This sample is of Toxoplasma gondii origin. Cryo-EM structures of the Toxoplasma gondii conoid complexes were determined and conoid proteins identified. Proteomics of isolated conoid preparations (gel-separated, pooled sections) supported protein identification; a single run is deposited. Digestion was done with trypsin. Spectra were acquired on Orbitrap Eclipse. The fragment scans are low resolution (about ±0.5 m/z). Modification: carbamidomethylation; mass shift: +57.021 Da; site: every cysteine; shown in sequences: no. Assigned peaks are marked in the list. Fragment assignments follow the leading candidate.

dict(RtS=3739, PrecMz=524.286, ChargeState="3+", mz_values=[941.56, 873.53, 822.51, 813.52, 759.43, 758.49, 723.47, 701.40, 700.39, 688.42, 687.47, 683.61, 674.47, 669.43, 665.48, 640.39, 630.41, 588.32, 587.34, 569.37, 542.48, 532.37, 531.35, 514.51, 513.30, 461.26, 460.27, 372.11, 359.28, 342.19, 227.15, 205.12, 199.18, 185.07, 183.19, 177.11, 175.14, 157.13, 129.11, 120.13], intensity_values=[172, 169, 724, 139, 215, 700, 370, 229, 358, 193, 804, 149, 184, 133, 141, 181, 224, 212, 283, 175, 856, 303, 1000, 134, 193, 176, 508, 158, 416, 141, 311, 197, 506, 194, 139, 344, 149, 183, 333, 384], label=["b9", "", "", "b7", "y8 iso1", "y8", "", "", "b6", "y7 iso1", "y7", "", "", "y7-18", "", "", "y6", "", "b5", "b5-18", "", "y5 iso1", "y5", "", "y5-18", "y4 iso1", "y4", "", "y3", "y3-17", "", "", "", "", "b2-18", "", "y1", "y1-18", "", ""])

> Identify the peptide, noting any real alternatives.
1. LSQEELIAGVATPSR | 99%

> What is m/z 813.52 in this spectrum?
m/z 813.52 is identified as b7, representing the first 7 residues (LSQEELI), charge 1+.

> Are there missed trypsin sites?
Missed cleavages: none.

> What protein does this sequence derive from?
Transmembrane protein (TGME49_311230, A0A125YPQ0), residues 3926 to 3940.

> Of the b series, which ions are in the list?
b5, b6, b7 and b9.